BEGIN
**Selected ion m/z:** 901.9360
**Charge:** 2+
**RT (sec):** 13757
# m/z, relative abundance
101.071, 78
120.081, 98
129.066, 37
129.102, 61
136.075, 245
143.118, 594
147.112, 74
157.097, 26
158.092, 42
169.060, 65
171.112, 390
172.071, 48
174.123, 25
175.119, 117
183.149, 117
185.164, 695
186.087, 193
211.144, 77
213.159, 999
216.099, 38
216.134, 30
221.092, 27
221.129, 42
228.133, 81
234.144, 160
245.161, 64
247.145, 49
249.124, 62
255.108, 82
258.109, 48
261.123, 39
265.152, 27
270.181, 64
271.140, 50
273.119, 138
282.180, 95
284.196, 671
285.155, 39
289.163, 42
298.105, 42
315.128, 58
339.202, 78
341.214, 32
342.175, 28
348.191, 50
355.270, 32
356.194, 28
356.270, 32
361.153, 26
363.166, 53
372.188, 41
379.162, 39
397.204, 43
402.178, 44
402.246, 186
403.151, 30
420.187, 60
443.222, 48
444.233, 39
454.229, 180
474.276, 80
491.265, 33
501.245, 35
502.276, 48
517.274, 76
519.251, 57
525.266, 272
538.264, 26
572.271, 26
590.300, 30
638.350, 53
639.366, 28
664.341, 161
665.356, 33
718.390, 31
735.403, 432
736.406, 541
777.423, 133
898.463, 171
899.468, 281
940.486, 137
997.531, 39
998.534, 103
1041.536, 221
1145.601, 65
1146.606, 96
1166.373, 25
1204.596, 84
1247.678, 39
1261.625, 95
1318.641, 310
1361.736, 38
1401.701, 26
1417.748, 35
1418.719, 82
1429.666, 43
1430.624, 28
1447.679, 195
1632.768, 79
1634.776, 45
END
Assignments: 143.118 [a2], 171.112 [b2], 1318.641 [y11], 136.075 [immonium Y], 1041.536 [y8], 1447.679 [y12], 402.246 [y3], 664.341 [y5], 940.486 [y7], 777.423 [y6], 175.119 [y1], 120.081 [immonium F], 1261.625 [y10], 1204.596 [y9], 228.133 [b3], 1632.768 [y14], 101.071 [immonium Q], 517.274 [y4], 315.128 [internal GQE], 1429.666 [y12-H2O], 158.092 [y1-NH3], 289.163 [y2], 285.155 [internal VGQ], 379.162 [internal GGYT], 356.194 [b4]
ID: AVGQEGGYTYIFDLNR (0.99)
Chemical formula: C81H119N21O26 | Monoisotopic mass: 1801.8635 Da | Precursor error: -3.4 ppm | Matched intensity: 32% | Cleavages seen: 14 of 15 | Neutral mass: 1801.857 Da

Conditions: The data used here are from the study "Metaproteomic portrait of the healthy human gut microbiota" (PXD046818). Sample conditions: organism: human gut metagenome; material: feces; clinical group: healthy. Peptides were produced with trypsin as the protease. For these measurements the instrument was orbitrap and fragmentation was done by HCD.